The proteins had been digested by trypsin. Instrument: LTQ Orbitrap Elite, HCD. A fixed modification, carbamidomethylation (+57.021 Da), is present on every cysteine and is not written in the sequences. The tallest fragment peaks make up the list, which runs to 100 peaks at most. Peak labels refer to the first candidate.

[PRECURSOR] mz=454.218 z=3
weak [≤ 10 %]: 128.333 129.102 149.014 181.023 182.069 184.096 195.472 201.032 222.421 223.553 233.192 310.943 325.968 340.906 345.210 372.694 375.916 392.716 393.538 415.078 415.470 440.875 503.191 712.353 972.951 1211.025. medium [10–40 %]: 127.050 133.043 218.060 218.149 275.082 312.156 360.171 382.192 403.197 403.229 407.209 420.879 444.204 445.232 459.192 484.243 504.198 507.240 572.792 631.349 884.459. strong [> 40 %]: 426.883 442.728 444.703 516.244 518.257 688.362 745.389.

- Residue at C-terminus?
  Residue: lysine (K).

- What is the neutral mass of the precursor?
  1359.632 Da, i.e. (m/z − 1.00728) × 3.

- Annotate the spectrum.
  218.15 -> y2 +AK | 712.35 -> y5 +EK(succ)H | 407.21 -> y6(2+) +T | 884.46 -> y7 +A | 442.73 -> y7(2+) | 516.24 -> y8(2+) +M(ox) | 572.79 -> y9(2+) +L | 382.19 -> y9(3+) | 129.10 -> y1-H2O | 484.24 -> y8-CH4SO(2+) | 507.24 -> y8-H2O(2+) | 312.16 -> b3-H2O | 459.19 -> b4-H2O

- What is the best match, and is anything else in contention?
  ESLM(ox)ATEK(succ)HAK (prob. 85%) / ESLM(ox)ATEKHAK(succ) (prob. 10%)